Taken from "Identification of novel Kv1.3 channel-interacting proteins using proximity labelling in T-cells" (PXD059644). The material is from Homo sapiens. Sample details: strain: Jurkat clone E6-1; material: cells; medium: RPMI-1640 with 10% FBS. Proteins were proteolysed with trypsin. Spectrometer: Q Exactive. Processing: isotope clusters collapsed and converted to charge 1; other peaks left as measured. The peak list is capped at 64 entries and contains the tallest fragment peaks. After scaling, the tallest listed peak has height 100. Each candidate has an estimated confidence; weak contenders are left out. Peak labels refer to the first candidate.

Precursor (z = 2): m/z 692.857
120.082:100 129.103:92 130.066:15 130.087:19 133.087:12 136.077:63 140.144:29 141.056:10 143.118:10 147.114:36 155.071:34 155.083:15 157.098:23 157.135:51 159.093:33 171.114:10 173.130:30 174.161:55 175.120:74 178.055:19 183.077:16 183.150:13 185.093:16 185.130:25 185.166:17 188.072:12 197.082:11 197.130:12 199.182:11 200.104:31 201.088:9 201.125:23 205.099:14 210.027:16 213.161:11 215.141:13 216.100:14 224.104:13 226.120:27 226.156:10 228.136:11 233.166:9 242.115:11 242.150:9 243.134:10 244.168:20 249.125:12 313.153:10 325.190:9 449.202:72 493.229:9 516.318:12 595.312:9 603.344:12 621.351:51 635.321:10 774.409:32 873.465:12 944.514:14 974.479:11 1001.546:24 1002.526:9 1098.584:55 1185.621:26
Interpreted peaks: y1 175.120 | y4 516.318 | y6 774.409 | y7 873.465 | y8 944.514 | y9 1001.546 | y10 1098.584 | y11 1185.621 | b2 200.104 | b2-NH3 183.077
Best match: AQSPGAVEEILDR, 99%
Formula: C58H97N17O22
Share of listed intensity explained: 20%
Organism: Homo sapiens
Order not shown by the fragments: A1-Q2, I10-D12